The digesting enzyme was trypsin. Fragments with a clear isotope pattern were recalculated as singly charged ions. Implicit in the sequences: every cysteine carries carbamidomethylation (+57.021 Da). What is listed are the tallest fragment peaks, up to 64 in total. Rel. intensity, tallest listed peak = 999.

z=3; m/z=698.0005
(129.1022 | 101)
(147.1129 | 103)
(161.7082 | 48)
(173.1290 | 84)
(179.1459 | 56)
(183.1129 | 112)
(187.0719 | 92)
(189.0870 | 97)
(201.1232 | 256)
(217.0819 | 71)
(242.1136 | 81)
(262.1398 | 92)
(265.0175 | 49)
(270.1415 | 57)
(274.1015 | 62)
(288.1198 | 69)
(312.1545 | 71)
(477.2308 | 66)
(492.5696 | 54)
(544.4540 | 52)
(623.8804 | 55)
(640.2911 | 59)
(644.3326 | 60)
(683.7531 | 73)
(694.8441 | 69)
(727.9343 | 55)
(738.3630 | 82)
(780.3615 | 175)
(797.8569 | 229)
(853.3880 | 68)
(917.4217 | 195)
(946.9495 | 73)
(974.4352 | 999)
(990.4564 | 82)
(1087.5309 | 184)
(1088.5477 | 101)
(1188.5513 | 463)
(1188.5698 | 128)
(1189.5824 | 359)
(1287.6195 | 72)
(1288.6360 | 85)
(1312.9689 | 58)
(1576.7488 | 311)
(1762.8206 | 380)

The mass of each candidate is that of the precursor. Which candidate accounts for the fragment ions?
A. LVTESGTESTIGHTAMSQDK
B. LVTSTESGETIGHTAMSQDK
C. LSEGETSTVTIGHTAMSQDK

C (LSEGETSTVTIGHTAMSQDK). b and y ion matches: 8 for A, 8 for B and 15 for C.

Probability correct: 99%
Explained peaks:
  129.10 y1-H2O
  147.11 y1
  173.13 a2
  183.11 b2-H2O
  187.07 internal EG
  189.09 internal TS
  201.12 b2
  217.08 internal SE
  262.14 y2
  274.10 internal SEG
  288.12 internal GET
  312.15 b3-H2O
  477.23 y4
  644.33 y12 2+
  694.84 y13 2+
  738.36 y14 2+
  780.36 y7
  917.42 y8
  974.44 y9
  1087.53 y10
  1188.57 y11
  1287.62 y12
  1576.75 y15
  1762.82 y17